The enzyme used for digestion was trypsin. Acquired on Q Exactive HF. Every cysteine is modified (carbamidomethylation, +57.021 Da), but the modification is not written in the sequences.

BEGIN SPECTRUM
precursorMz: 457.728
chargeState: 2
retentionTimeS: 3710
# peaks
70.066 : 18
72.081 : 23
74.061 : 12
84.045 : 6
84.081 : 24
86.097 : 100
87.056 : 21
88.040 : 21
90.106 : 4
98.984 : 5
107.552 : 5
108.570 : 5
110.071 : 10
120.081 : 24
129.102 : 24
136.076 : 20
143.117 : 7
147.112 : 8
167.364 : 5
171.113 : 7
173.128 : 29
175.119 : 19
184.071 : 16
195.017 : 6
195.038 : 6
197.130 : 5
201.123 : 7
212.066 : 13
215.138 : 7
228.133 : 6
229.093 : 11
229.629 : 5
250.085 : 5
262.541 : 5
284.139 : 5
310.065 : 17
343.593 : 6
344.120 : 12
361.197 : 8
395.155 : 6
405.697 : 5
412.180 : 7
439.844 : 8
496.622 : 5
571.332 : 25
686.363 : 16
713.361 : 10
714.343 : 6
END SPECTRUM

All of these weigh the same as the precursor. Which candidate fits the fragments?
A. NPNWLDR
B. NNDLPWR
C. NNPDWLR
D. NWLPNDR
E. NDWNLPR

The answer is B. b and y ions matched in the spectrum: 1 for A, 6 for B, 3 for C, 1 for D and 1 for E.

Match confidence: very high
Ion assignments:
  86.097 immonium L/I
  571.332 y4
  87.056 a1
  88.040 immonium D
  175.119 y1
  70.066 immonium P
  686.363 y5
  212.066 b2-NH3
  344.120 b3
  229.093 b2
  361.197 y2